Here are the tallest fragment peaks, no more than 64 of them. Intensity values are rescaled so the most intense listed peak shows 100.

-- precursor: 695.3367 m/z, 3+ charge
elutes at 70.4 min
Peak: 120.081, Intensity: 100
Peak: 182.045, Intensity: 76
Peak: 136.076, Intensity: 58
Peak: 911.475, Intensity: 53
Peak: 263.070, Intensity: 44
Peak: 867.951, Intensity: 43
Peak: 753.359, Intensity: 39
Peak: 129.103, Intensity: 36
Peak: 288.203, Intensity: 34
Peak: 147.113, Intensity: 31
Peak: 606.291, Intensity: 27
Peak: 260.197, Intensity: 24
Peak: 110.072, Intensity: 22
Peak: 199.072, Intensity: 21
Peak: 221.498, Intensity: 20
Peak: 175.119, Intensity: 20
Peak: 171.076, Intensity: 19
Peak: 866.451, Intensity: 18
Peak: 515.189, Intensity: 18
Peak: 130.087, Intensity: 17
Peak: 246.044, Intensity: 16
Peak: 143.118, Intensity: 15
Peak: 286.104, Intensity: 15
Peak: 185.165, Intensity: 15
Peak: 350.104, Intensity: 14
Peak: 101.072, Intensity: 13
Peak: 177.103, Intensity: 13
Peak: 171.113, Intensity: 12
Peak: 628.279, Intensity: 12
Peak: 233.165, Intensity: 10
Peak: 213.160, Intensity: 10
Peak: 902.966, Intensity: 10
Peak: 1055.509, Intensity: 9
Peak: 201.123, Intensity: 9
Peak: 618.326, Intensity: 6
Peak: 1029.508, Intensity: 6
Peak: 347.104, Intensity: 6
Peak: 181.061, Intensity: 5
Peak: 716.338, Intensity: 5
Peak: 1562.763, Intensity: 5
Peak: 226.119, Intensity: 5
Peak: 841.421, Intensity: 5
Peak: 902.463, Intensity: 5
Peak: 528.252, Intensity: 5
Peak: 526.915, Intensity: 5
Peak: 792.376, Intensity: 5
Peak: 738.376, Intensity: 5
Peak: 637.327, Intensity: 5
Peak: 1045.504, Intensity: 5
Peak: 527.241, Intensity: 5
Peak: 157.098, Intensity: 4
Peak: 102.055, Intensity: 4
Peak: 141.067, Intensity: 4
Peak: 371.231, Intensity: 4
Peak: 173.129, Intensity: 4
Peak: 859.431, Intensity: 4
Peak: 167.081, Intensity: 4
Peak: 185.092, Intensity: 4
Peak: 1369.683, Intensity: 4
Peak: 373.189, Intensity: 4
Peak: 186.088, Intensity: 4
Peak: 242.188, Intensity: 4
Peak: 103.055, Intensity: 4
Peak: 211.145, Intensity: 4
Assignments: y1 +K 147.113 | y2 +L 260.197 | y5 +GC[+57.0215]E 606.291 | y6 +F 753.359 | y7 +L 866.451 | y8 +Y 1029.508 | y14++ 867.951 | y15++ +S 911.475 | b2 +DM[+15.9949] 263.070 | b3 +S 350.104 | b6 +PLR 716.338 | b9 +PQN 1055.509 | b9++ 528.252 | y1-H2O 129.103 | y1-NH3 130.087 | y2-H2O 242.188 | y3-H2O 371.231 | y14-NH3++ 859.431 | y15-H2O++ 902.463 | y15-NH3++ 902.966 | b2-CH4SO 199.072 | b3-CH4SO 286.104 | SP-CO internal 157.098 | SP-H2O internal 167.081 | SP internal 185.092 | PL internal 211.145 | PQ internal 226.119 | GC[+57.0215]E internal 347.104 | immonium Q 101.072 | immonium E 102.055 | immonium F 120.081 | immonium Y 136.076
Assignment: DM[+15.9949]SPLRPQNYLFGC[+57.0215]ELK - 0.99
Mods: oxidation on M2 and carbamidomethylation on C14; Calculated monoisotopic mass: 2082.9867 Da; Precursor mass error: +0.8 ppm; Explained intensity: 62%; Bonds covered: 9 of 16; Species: Homo sapiens

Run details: This one is from Homo sapiens. Sample details: material: liver tissue; method: LC-MS/MS, Q Exactive HF. Acquired with HCD fragmentation.